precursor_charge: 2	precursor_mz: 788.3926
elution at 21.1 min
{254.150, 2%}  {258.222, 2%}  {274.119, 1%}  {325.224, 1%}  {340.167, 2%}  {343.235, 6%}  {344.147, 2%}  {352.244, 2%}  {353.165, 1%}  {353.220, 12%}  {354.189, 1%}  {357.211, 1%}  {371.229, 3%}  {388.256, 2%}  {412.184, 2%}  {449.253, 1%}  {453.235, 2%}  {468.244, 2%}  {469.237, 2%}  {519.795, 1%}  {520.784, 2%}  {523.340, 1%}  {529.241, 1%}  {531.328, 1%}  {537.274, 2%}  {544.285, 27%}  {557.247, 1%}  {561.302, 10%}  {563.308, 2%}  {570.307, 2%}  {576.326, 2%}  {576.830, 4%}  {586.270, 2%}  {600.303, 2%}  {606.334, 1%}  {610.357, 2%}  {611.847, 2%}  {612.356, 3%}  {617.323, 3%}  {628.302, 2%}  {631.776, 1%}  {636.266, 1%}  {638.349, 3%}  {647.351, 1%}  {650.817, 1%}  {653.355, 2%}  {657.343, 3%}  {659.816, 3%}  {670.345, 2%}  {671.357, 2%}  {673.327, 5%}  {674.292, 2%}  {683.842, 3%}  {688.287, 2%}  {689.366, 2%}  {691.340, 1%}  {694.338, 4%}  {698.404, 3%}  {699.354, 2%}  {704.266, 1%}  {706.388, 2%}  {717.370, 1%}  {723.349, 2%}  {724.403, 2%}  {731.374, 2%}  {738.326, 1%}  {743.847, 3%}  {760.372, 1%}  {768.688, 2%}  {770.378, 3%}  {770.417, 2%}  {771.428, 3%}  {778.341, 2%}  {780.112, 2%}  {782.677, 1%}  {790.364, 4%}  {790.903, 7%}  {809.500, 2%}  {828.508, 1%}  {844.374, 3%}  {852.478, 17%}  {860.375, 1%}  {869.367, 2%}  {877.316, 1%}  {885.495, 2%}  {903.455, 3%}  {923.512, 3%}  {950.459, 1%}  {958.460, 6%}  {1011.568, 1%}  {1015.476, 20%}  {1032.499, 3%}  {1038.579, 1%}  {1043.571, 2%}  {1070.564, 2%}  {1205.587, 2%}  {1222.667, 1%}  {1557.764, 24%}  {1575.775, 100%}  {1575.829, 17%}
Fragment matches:
- 544.285: y(5)
- 673.327: y(6) +E
- 958.460: y(9) +GDL
- 1015.476: y(10) +G
- 659.816: y(12)++ +LW(+3.99)
- 371.229: b(4)
- 561.302: b(5) +W(+3.99)
- 790.364: b(8) +GGD
- 903.455: b(9) +L
- 1032.499: b(10) +E
- 650.817: y(12)-H2O++
- 694.338: y(13)-H2O++
- 353.220: b(4)-H2O
- 343.235: a(4)
- 1575.775: precursor
Leading candidate: IGSLW(+3.99)GGDLEPGGWK (0.90)
Mods: oxidation to kynurenine on W5 | Calculated monoisotopic mass: 1574.7729 Da | Protein match: Pseudouridine synthase (Amuc_0242, B2UMD6) | Residues: 215-229 | Stretches of unproven order: I1-S3, G7-D8, P11-K15

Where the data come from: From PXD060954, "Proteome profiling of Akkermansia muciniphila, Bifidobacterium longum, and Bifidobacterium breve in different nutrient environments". The biological material was derived from Akkermansia muciniphila ATCC BAA-835. The sample: strain: ATCC BAA-835; treatment: monoculture; medium: BHI base medium; material: cell pellet; time: 24 h. The digesting enzyme was trypsin. Note that the instrument was timsTOF Pro.